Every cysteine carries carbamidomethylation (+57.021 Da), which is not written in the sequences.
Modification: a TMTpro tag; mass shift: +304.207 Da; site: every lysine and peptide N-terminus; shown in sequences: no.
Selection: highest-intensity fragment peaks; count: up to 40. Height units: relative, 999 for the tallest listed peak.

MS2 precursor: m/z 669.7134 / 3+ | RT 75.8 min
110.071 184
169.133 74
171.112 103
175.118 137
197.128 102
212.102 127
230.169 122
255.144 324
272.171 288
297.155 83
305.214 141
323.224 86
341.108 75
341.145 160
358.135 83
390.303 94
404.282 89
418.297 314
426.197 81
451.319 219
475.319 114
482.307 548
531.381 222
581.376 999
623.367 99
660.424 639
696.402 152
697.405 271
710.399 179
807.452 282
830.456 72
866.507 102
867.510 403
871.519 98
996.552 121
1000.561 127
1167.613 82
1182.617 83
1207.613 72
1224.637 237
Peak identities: 451.319 is y1 | 623.367 is y3 | 710.399 is y4 | 807.452 is y5 | 418.297 is b1 | 531.381 is b2 | 660.424 is b3 | 871.519 is b5 | 1000.561 is b6 | 390.303 is a1 | 341.145 is int(EPN) | 305.214 is tag ion
Assignment: IIEPNEVTPSGDK
How sure: 99%
Lower-ranked matches: none
Chemical formula: C76[13C]14H149N17[15N]4O29; Monoisotopic mass: 2006.1181 Da; Precursor error: +0.1 ppm; Intensity explained: 33%; Bonds covered: 9 of 12; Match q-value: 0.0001; Source protein: Xaa-Pro aminopeptidase 1 (Xpnpep1, Q3UE92); Protein positions: 24-36; Organism: Mus musculus; Observed mass: 2006.118 Da

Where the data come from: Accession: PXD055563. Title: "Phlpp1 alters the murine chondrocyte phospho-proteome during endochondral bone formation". The origin of the sample is Mus musculus. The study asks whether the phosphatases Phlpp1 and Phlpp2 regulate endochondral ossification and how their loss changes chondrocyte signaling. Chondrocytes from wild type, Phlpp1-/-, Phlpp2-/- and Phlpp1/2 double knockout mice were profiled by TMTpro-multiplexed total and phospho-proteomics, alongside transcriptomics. Sample conditions: material: chondrocytes; extract: total protein (unenriched); fraction: 12. Protease for the digest: trypsin. MS/MS acquired on Orbitrap Fusion Lumos.